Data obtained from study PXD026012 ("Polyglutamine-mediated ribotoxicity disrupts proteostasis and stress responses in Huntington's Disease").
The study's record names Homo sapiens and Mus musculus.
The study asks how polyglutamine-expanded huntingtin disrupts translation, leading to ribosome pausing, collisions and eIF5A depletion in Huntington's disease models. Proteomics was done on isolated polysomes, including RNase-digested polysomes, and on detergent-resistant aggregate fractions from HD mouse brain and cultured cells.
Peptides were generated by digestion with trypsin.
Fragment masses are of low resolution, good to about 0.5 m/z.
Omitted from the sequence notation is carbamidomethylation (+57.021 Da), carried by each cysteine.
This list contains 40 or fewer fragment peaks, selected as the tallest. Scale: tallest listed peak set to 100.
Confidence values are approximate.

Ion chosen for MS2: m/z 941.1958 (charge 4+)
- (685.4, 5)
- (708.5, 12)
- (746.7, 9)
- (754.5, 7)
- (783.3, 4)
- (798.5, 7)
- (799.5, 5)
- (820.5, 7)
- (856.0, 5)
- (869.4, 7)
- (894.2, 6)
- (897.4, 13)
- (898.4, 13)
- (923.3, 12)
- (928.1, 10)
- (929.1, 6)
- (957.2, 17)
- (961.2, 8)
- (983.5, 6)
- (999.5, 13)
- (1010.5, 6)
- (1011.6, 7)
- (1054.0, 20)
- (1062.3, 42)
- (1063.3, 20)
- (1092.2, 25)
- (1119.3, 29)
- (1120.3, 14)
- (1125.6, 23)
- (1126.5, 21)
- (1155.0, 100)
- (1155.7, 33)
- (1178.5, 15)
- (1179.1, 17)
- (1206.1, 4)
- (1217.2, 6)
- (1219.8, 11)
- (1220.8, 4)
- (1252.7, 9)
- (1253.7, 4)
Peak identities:
1252.7,y11
957.2,y17^2
1062.3,y19^2 +PL
1219.8,y22^2 +SIN[Deamidated]
961.2,y26^3
1155.0,y31^3
820.5,b15^2
708.5,y12^2 or y19^3
1253.7,y11 iso1
Call: NNASTDYDLSDKSIN[Deamidated]PLGGFVHYGEVTNDFVMLK
Estimated confidence: 40%
Alternative assignments: NN[Deamidated]ASTDYDLSDKSINPLGGFVHYGEVTNDFVMLK (20%); N[Deamidated]NASTDYDLSDKSINPLGGFVHYGEVTNDFVMLK (20%); NNASTDYDLSDKSINPLGGFVHYGEVTN[Deamidated]DFVMLK (10%)
Protein: Large ribosomal subunit protein uL3 (RPL3, P39023)
Residues: 301-334
Measured neutral mass: 3760.754 Da